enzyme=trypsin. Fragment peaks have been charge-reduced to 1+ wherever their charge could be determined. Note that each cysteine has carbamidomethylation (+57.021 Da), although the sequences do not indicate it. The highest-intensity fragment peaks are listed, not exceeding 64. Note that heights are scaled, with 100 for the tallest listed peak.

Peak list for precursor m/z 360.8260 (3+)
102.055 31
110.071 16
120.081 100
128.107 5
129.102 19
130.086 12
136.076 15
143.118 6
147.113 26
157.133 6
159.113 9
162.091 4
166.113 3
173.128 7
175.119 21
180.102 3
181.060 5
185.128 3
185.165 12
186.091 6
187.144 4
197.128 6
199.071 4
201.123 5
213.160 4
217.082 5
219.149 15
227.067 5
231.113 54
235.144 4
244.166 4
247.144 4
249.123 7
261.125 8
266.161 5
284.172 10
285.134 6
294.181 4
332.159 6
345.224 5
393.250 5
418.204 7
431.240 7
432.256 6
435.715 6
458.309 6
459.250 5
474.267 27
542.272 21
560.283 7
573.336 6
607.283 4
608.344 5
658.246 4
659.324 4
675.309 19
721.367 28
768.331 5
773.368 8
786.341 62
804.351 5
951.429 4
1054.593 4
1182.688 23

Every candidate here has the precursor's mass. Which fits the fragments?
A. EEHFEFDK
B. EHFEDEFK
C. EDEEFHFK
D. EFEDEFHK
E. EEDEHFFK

Answer D: EFEDEFHK. Matched b and y ions by option: 2 for A, 4 for B, 4 for C, 7 for D and 3 for E.

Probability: 99%
Peak identities:
| m/z | ion |
|---|---|
| 102.055 | a1 |
| 110.071 | Imm-H |
| 120.081 | Imm-F |
| 129.102 | y1-H2O |
| 130.086 | y1-NH3 |
| 147.113 | y1 |
| 249.123 | a2 |
| 266.161 | y2-H2O |
| 284.172 | y2 |
| 285.134 | internal FH |
| 431.240 | y3 |
| 542.272 | y4-H2O |
| 560.283 | y4 |
| 675.309 | y5 |
| 786.341 | y6-H2O |
| 804.351 | y6 |
| 951.429 | y7 |